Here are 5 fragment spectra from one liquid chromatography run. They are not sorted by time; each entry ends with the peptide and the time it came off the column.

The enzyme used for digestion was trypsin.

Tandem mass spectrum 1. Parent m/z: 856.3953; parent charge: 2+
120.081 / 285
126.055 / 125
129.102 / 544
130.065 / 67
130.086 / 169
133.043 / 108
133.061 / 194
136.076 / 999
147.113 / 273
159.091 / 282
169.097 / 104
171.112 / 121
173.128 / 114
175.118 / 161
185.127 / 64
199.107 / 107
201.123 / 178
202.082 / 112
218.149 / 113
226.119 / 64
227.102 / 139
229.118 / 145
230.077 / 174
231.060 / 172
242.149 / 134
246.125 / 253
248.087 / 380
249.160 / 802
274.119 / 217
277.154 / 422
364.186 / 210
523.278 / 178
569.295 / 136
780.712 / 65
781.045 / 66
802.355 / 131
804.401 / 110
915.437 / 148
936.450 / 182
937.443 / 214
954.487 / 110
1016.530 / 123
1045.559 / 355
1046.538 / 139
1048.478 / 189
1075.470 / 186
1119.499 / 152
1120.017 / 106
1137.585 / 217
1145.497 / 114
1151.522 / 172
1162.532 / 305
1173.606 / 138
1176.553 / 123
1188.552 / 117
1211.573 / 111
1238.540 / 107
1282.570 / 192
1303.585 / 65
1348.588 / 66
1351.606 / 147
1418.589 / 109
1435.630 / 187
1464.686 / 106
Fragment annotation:
* 133.06 = y1
* 248.09 = y2
* 804.40 = y7
* 1048.48 = y9
* 1162.53 = y10
* 1348.59 = y11
* 1435.63 = y12
* 277.15 = b2
* 364.19 = b3
* 1238.54 = b10
* 1351.61 = b11
* 1464.69 = b12
* 230.08 = y2-18
* 231.06 = y2-17
* 915.44 = y8-18
* 1145.50 = y10-17
* 1418.59 = y12-17
* 249.16 = a2
* 201.12 = internal IN[+0.9840]-28
* 229.12 = internal IN[+0.9840]
* 246.13 = internal SW-28
* 274.12 = internal SW
* 136.08 = immonium Y
* 159.09 = immonium W
Best hit: LYSWNDESDKLIN[+0.9840]N, 95%; or LYSWNDESDKLINN[+0.9840], 5%
RT: 91.0 min

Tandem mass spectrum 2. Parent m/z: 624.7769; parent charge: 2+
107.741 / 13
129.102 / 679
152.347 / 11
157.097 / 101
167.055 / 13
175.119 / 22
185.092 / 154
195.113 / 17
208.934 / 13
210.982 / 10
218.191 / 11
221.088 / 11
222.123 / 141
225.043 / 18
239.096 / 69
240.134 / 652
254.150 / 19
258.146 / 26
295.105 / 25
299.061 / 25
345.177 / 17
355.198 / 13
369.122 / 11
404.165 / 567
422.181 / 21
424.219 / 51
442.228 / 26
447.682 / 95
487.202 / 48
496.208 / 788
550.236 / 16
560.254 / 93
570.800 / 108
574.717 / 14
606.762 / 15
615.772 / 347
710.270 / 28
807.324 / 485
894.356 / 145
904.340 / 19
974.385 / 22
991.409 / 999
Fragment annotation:
* 175.12 = y1
* 422.18 = y3
* 550.24 = y4
* 710.27 = y5
* 807.32 = y6
* 404.17 = y6(2+)
* 894.36 = y7
* 447.68 = y7(2+)
* 991.41 = y8
* 496.21 = y8(2+)
* 560.25 = y9(2+)
* 258.15 = b2
* 355.20 = b3
* 442.23 = b4
* 974.39 = y8-17
* 487.20 = y8-18(2+)
* 240.13 = b2-18
* 424.22 = b4-18
* 615.77 = precursor-18(2+)
* 157.10 = internal PS-28
* 185.09 = internal PS
Best hit: EKPSPC[+57.0215]QC[+57.0215]SR, 99%
RT: 6.1 min

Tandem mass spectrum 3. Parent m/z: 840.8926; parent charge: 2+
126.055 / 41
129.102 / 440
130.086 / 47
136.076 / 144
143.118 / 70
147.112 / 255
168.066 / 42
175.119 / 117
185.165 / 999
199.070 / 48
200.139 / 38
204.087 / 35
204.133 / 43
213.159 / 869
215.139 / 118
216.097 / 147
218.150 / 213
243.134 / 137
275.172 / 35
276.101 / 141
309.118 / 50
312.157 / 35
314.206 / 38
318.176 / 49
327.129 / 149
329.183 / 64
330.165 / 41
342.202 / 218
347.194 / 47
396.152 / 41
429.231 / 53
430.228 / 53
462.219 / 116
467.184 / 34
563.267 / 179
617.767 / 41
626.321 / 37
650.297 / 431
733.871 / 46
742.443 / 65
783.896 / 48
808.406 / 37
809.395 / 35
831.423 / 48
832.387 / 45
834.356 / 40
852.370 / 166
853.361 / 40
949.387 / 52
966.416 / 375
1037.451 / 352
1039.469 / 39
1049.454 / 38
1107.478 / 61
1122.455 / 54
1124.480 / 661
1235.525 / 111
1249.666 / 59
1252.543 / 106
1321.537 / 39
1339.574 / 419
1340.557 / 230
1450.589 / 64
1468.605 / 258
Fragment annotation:
* 147.11 = y1
* 218.15 = y2
* 347.19 = y3
* 462.22 = y4
* 563.27 = y5
* 650.30 = y6
* 852.37 = y7
* 966.42 = y8
* 1037.45 = y9
* 1124.48 = y10
* 1252.54 = y11
* 1339.57 = y12
* 1468.61 = y13
* 213.16 = b2
* 342.20 = b3
* 429.23 = b4
* 129.10 = y1-18
* 130.09 = y1-17
* 200.14 = y2-18
* 329.18 = y3-18
* 330.17 = y3-17
* 834.36 = y7-18
* 949.39 = y8-17
* 1235.53 = y11-17
* 617.77 = y11-18(2+)
* 185.17 = a2
* 314.21 = a3
* 215.14 = internal LE-28
* 216.10 = internal SQ
* 243.13 = internal LE
Best hit: VLESQSANW[+15.9949]STDEAK, 90%
RT: 50.9 min

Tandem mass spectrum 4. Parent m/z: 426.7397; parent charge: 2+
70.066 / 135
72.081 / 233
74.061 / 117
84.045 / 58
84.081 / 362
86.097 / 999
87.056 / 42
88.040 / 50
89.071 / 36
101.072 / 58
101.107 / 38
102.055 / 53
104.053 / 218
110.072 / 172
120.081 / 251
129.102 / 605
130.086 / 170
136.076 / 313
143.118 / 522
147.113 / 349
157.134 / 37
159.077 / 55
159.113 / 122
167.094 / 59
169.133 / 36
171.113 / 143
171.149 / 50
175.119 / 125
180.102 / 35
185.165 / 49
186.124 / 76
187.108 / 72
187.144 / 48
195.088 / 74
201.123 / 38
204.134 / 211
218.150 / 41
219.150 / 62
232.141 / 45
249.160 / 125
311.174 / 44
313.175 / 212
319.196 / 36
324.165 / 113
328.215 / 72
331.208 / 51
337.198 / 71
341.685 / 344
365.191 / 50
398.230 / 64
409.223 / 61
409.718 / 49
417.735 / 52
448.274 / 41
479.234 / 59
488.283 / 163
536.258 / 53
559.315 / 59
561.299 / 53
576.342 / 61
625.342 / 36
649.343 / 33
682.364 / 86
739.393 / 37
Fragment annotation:
* 147.11 = y1
* 204.13 = y2
* 488.28 = y5
* 625.34 = y6
* 313.18 = y6(2+)
* 682.36 = y7
* 341.69 = y7(2+)
* 398.23 = y8(2+)
* 171.11 = b2
* 365.19 = b4
* 536.26 = b6
* 649.34 = b7
* 129.10 = y1-18
* 130.09 = y1-17
* 186.12 = y2-18
* 187.11 = y2-17
* 143.12 = a2
* 337.20 = a4
* 417.74 = precursor-18(2+)
* 167.09 = internal GH-28
* 195.09 = internal GH
* 84.08 = immonium K-17
* 86.10 = immonium L/I
* 87.06 = immonium N
* 101.11 = immonium K
* 110.07 = immonium H
Best hit: GLGHGNLGK, 99%
RT: 21.2 min

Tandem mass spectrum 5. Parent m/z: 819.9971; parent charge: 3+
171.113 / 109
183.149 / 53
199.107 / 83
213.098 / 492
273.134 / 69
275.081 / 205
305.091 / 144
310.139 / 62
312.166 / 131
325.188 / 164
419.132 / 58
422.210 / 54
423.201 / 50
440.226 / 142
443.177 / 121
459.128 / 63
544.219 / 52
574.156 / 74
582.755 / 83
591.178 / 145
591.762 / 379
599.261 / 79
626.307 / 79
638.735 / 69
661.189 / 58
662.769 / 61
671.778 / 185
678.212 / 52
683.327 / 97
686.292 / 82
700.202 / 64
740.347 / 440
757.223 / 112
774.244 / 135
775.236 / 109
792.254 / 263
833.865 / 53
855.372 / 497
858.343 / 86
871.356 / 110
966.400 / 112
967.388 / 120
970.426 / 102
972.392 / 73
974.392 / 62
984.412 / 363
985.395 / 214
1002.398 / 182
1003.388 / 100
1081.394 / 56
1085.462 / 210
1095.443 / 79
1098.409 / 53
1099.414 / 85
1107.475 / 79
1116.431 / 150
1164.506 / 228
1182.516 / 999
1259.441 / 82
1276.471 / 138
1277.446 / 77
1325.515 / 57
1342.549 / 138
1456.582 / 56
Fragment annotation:
* 213.10 = y2
* 312.17 = y3
* 440.23 = y4
* 626.31 = y5
* 683.33 = y6
* 740.35 = y7
* 855.37 = y8
* 984.41 = y9
* 1085.46 = y10
* 1182.52 = y11
* 591.76 = y11(2+)
* 1342.55 = y12
* 671.78 = y12(2+)
* 1456.58 = y13
* 833.87 = y15(2+)
* 305.09 = b3
* 419.13 = b4
* 591.18 = b6
* 678.21 = b7
* 792.25 = b9
* 1002.40 = b11
* 1116.43 = b12
* 1276.47 = b13
* 423.20 = y4-17
* 966.40 = y9-18
* 967.39 = y9-17
* 1164.51 = y11-18
* 582.76 = y11-18(2+)
* 1325.52 = y12-17
* 662.77 = y12-18(2+)
* 459.13 = b5-17
* 574.16 = b6-17
* 661.19 = b7-17
* 774.24 = b9-18
* 775.24 = b9-17
* 1099.41 = b12-17
* 1259.44 = b13-17
* 974.39 = a11
* 171.11 = internal PT-28
* 199.11 = internal PT
* 275.08 = internal C[+57.0215]N
* 325.19 = internal PLN
* 443.18 = internal PTED
Best hit: SGC[+57.0215]NGDSGGPLNC[+57.0215]PTEDGGWQVHG, 99%
RT: 75.3 min